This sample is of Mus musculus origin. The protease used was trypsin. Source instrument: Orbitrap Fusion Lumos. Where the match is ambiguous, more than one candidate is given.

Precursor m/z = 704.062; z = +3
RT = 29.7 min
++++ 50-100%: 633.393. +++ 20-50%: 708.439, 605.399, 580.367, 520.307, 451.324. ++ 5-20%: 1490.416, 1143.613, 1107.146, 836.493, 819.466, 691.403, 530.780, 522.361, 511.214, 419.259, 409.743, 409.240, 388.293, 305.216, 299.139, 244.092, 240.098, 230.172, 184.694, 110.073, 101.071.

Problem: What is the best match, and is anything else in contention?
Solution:
1) (tmtpro)-NTLPSNETIQQEK(tmtpro) | 0.99

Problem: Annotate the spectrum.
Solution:
451.32: y1
580.37: y2
836.49: y4
419.26: b1
520.31: b2
633.39: b3
691.40: y3-NH3
819.47: y4-NH3
409.74: y4-H2O^2
1143.61: b8-H2O
605.40: a3
244.09: internal-NE
299.14: internal-PSN
101.07: immonium Q
305.22: whole tag

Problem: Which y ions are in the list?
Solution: y1, y2 and y4.

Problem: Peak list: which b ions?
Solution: b1, b2 and b3.

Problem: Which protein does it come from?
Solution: Thymosin beta (Tmsb15b1, A2AF33), residues 27 to 39.

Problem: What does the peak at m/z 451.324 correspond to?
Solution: You are looking at y1 at m/z 451.324, which corresponds to the last residue (K), charge 1+.